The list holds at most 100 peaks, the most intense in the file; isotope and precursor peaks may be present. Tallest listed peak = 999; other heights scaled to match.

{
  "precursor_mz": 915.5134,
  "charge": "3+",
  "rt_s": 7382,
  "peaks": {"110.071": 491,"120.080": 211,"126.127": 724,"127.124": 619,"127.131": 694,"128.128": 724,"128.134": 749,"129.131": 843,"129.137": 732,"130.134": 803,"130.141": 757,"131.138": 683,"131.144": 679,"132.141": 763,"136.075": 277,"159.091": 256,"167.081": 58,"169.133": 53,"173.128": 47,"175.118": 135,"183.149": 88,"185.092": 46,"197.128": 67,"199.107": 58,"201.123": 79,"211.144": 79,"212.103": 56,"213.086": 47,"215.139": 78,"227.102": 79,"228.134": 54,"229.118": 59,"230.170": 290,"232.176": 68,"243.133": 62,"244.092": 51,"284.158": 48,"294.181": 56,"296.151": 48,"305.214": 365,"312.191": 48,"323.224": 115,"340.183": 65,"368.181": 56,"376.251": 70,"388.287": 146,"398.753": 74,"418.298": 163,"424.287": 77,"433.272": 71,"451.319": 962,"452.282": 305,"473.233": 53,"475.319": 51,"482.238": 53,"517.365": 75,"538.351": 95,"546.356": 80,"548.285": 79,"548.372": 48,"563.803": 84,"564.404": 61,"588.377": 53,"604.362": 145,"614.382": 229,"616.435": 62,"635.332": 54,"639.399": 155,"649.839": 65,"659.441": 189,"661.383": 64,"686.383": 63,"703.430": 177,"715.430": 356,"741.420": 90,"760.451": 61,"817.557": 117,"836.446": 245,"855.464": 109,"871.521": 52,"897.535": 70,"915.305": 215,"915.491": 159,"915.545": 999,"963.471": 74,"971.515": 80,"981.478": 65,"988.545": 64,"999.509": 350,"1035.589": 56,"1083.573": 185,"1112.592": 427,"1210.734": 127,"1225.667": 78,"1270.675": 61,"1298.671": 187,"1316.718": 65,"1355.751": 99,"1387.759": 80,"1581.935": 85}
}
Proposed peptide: [TMTpro]-FPETGYLWHVPLTFITSK[TMTpro]
Confidence: almost certain
Could also be: none in contention
Calculated monoisotopic mass: 2743.5235 Da | Share of listed intensity explained: 68% | Protein: Endoplasmic reticulum aminopeptidase 1 (Erap1, Q9EQH2) | Observed mass: 2743.518 Da
Fragment assignments: 451.32 is y1 +K[TMTpro], 538.35 is y2 +S, 639.40 is y3 +T, 1210.73 is y8, 452.28 is b1 +[TMTpro]-F, 836.45 is b5, 999.51 is b6 +Y, 1112.59 is b7 +L, 1298.67 is b8 +W, 424.29 is a1, 971.52 is a6, 1270.68 is a8, 169.13 is internal-VP-CO, 183.15 is internal-PL-CO, 197.13 is internal-VP, 199.11 is internal-PE-CO, 211.14 is internal-PL, 215.14 is internal-LT, 227.10 is internal-PE, 294.18 is internal-PLT-H2O, 312.19 is internal-PLT, 110.07 is immonium H, 120.08 is immonium F, 136.08 is immonium Y, 159.09 is immonium W, 305.21 is whole tag, 126.13 is reporter ion, 127.12 is reporter ion, 127.13 is reporter ion, 128.13 is reporter ion, 128.13 is reporter ion, 129.13 is reporter ion, 129.14 is reporter ion, 130.13 is reporter ion, 130.14 is reporter ion, 131.14 is reporter ion, 131.14 is reporter ion, 132.14 is reporter ion
Probable second peptide in the scan: [TMTpro]-QLLHSC[Carbamidomethyl]TVIATNILLVDEIMR, 3+, precursor 915.18. Ions: 175.12 is y1, 546.36 is b2, 548.29 is y4, 659.44 is b3, 988.55 is y8, 1316.72 is y11, 1387.76 is y12

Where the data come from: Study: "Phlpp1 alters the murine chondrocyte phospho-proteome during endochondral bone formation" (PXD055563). The sample analysed here came from Mus musculus. Sample conditions: material: chondrocytes; extract: total protein (unenriched); fraction: 03. Proteolytic enzyme: trypsin. The mass spectrometer used for acquisition was Orbitrap Fusion Lumos.